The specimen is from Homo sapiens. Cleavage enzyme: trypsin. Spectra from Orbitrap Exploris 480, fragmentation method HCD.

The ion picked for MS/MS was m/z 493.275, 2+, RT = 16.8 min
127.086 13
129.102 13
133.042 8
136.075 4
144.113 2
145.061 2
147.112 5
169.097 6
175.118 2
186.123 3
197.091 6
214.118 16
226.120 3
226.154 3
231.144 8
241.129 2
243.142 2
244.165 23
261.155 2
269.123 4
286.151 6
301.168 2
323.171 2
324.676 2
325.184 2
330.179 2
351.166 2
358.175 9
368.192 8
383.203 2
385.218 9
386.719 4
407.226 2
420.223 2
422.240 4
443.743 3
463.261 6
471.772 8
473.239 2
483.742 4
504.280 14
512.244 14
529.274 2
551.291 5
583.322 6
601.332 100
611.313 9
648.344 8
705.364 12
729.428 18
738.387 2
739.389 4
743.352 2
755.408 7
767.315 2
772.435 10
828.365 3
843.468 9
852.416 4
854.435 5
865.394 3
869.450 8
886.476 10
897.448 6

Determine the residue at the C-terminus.
Lysine, symbol K.

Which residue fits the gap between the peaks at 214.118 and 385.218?
Gap 171.100: lysine (K) with carbamylation, residue mass 171.101.

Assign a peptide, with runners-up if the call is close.
VNK[Carbamyl]PPYPK
Confidence in the match: 90%
Other candidates: nothing close

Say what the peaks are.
[(129.102, "y1-18"), (136.075, "imm Y"), (147.112, "y1"), (186.123, "a2"), (197.091, "b2-17"), (214.118, "b2"), (226.154, "y2-18"), (244.165, "y2"), (286.151, "internal NK[Carbamyl]"), (301.168, "y5^2"), (358.175, "internal PPY"), (368.192, "b3-17"), (383.203, "internal NK[Carbamyl]P"), (385.218, "b3"), (386.719, "y6^2"), (407.226, "y3"), (420.223, "b7^2"), (443.743, "y7^2"), (504.280, "y4"), (529.274, "internal K[Carbamyl]PPY"), (601.332, "y5"), (755.408, "y6-17"), (772.435, "y6"), (869.450, "y7-17"), (886.476, "y7")]

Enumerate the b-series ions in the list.
b2, b3 and b7.